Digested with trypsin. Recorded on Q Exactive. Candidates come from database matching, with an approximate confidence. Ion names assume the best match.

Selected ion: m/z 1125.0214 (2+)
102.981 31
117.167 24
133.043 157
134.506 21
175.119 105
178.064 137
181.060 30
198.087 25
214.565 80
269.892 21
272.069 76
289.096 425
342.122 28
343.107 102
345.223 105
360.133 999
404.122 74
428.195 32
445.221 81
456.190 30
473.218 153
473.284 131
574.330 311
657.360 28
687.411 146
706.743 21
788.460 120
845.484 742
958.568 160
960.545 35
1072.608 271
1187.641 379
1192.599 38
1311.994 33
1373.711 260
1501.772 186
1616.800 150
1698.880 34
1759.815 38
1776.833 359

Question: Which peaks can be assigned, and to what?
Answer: 360.133 b3, 845.484 y7, 289.096 b2, 1187.641 y10, 1776.833 y14, 574.330 y4, 1072.608 y9, 1373.711 y11, 1501.772 y12, 958.568 y8, 133.043 a1, 473.218 b4, 1616.800 y13, 687.411 y5, 473.284 y3, 788.460 y6, 175.119 y1, 345.223 y2, 343.107 b3-NH3, 445.221 a4, 272.069 b2-NH3, 404.122 int. C(cam)DQ, 1759.815 y14-NH3, 456.190 b4-NH3, 342.122 b3-H2O

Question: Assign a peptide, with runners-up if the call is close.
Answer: C(cam)QAIC(cam)DQWDNLGTLTQK(ac)R [high, 99%]

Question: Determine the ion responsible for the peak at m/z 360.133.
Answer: The peak at m/z 360.133 is assigned to b3, which represents the first 3 residues (CQA), charge 1+.

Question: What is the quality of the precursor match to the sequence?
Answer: The theoretical m/z is 1125.0255, which gives an error of -3.7 ppm.

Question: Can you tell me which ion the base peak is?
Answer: At m/z 360.133: b3, corresponding to the first 3 residues (CQA), charge 1+.